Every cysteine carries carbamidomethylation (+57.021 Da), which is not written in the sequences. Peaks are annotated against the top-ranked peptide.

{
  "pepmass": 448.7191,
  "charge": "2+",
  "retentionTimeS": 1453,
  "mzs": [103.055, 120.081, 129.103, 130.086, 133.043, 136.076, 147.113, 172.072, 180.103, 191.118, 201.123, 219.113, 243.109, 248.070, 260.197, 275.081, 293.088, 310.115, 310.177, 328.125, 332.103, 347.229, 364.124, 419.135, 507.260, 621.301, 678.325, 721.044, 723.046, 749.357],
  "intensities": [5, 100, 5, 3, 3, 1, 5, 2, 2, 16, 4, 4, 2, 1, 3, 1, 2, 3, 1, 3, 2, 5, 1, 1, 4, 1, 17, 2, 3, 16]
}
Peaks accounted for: 147.11 (y1) | 260.20 (y2) | 347.23 (y3) | 507.26 (y4) | 621.30 (y5) | 678.33 (y6) | 749.36 (y7) | 219.11 (b2) | 129.10 (y1-H2O) | 130.09 (y1-NH3) | 191.12 (a2) | 172.07 (internal GN) | 201.12 (internal SL) | 243.11 (internal AGN) | 248.07 (internal CS) | 275.08 (internal NC) | 332.10 (internal GNC) | 419.14 (internal GNCS) | 120.08 (immonium F) | 133.04 (immonium C(cam))
Matches:
#1 FAGNCSLK (99%)
PTMs: only the fixed ones | Formula: C38H61N11O12S | Error: +1.6 ppm | Intensity explained: 89% | Backbone bonds with an ion: 7 of 7 | Residues the ladder does not order: none

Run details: Recorded for this sample: organism: Treponema pedis; material: cell pellet. The sample was digested using trypsin. Tandem mass spectra were obtained on Q Exactive.